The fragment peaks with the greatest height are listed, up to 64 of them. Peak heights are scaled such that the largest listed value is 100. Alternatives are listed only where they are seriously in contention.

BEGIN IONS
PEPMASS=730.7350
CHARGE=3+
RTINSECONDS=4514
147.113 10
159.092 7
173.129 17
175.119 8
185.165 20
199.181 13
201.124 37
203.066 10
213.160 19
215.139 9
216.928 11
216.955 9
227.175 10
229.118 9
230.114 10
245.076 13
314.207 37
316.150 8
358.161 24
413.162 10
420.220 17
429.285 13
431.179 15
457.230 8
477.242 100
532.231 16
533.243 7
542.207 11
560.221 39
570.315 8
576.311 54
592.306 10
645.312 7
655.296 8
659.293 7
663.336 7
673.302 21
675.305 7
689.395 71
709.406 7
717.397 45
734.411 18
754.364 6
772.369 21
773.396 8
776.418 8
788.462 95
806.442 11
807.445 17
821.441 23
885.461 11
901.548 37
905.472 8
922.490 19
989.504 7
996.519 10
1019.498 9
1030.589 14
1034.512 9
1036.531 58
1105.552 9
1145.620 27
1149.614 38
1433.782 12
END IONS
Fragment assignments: 717.397 y14(2+); 1149.614 y11-NH3; 185.165 a2; 213.160 b2; 1433.782 y14; 996.519 y9; 175.119 y1; 709.406 y6; 989.504 y20(2+)
Possible peptides:
  VLATSN[+0.9840]GIPGLAVETGHVQVAR	0.40
  another sequence or form	0.60

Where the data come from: Species of origin: Bos taurus. Recorded for this sample: material: testes parenchyma. enzyme=trypsin. Precursors were fragmented using HCD; instrument: Q Exactive.